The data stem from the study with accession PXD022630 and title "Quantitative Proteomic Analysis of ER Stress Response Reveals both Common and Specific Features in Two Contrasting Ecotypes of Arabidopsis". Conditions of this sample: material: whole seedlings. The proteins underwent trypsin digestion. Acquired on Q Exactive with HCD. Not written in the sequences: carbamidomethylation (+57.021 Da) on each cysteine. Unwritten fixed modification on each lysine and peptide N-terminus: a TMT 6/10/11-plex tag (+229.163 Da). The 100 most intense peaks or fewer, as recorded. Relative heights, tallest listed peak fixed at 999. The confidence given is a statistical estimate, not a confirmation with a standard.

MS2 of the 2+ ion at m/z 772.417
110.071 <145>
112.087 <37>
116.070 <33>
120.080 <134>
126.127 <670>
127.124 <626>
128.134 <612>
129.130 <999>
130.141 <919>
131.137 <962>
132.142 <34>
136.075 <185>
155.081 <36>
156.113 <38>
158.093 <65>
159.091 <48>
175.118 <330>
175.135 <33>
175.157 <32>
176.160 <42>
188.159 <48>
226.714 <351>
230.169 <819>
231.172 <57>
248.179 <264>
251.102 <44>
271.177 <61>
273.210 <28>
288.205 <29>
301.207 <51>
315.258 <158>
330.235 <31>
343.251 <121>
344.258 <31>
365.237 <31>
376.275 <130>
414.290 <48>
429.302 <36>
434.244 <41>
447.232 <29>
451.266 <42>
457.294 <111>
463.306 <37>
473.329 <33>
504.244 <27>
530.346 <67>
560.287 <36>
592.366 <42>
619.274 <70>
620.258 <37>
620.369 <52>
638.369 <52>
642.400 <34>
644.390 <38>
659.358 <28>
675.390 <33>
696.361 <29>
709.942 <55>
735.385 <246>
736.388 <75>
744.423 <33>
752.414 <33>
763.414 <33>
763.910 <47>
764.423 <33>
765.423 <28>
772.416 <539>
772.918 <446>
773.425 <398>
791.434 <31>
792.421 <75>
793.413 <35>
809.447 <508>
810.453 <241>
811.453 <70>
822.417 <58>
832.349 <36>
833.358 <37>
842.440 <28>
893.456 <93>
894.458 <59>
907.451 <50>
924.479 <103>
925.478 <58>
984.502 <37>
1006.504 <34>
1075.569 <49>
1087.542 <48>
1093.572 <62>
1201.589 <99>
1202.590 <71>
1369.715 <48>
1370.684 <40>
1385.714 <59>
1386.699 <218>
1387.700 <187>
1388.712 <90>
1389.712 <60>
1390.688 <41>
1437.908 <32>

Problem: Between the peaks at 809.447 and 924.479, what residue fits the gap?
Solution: The match is asparagine (N) with deamidation: gap 115.032, residue mass 115.027.

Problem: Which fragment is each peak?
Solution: 112.087 (imm. R-NH3) | 126.127 (reporter) | 127.124 (reporter) | 128.134 (reporter) | 129.130 (reporter) | 130.141 (reporter) | 131.137 (reporter) | 132.142 (reporter isotope) | 136.075 (imm. Y) | 158.093 (y1-NH3) | 175.118 (y1) | 230.169 (whole tag) | 231.172 (whole tag isotope) | 251.102 (SY internal) | 271.177 (y2-NH3) | 288.205 (y2) | 315.258 (a1) | 343.251 (b1) | 344.258 (b1 isotope) | 429.302 (a2) | 434.244 (y3-NH3) | 451.266 (y3) | 457.294 (b2) | 592.366 (a3) | 620.369 (b3) | 735.385 (b4) | 736.388 (b4 isotope) | 752.414 (y6) | 763.414 (parent-H2O++) | 763.910 (parent-NH3++) | 764.423 (a5) | 765.423 (a5 isotope) | 772.416 (parent++) | 772.918 (parent++ isotope) | 773.425 (parent++ 2nd isotope) | 791.434 (y7-H2O) | 792.421 (b5) | 793.413 (b5 isotope) | 809.447 (y7) | 810.453 (y7 isotope) | 811.453 (y7 2nd isotope) | 893.456 (b6) | 894.458 (b6 isotope) | 907.451 (y8-NH3) | 924.479 (y8) | 925.478 (y8 isotope) | 1075.569 (b8-H2O) | 1087.542 (y9) | 1093.572 (b8) | 1201.589 (y10) | 1202.590 (y10 isotope) | 1369.715 (b10)

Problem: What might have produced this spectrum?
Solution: INYN[Deamidated]GTISYLR (prob. 99%)

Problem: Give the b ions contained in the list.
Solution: b1, b2, b3, b4, b5, b6, b8 and b10.

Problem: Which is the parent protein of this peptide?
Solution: EP1-like glycoprotein 1 (At1g78820, Q9ZVA1), residues 286 to 296; it is shared, with other genes numbering 7.

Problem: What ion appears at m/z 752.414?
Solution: m/z 752.414 corresponds to y6, i.e. the last 6 residues (TISYLR), charge 1+.

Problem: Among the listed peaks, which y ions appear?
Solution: y1, y2, y3, y6, y7, y8, y9 and y10.